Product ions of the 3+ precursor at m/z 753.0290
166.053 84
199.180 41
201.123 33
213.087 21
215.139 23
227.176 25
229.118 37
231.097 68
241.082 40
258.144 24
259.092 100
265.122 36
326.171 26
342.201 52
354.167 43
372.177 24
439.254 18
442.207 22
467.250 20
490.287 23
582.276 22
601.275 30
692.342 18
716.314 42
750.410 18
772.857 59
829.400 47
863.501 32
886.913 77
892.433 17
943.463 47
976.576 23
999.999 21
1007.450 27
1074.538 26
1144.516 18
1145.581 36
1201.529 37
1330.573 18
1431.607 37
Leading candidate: EEIIDLLTEGHDAESDTLEK
ID confidence: firm, 99%
Mods: none | Chemical formula: C95H153N23O40 | Bond coverage: 13 of 19 | Neutral mass: 2256.065 Da
Annotated peaks: 490.287 -> y(4), 692.342 -> y(6), 892.433 -> y(8), 1007.450 -> y(9), 1144.516 -> y(10), 1201.529 -> y(11), 601.275 -> y(11)^2, 1330.573 -> y(12), 1431.607 -> y(13), 716.314 -> y(13)^2, 772.857 -> y(14)^2, 829.400 -> y(15)^2, 886.913 -> y(16)^2, 943.463 -> y(17)^2, 999.999 -> y(18)^2, 259.092 -> b(2), 372.177 -> b(3), 258.144 -> y(2)-18, 241.082 -> b(2)-18, 354.167 -> b(3)-18, 467.250 -> b(4)-18, 582.276 -> b(5)-18, 231.097 -> a(2), 199.180 -> internal II-28, 201.123 -> internal ID-28, 215.139 -> internal LT, 227.176 -> internal II, 229.118 -> internal ID, 342.201 -> internal IID

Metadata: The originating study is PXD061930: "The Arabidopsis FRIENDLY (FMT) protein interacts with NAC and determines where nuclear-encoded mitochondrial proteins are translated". The specimen is from Arabidopsis thaliana. Recorded for this sample: material: seedlings; time: 8 days growth, 6 h biotin labelling; medium: liquid medium; extract: streptavidin-purified biotinylated proteins, on-bead trypsin digest. Digestion protease: trypsin. Instrument used: Q Exactive Plus.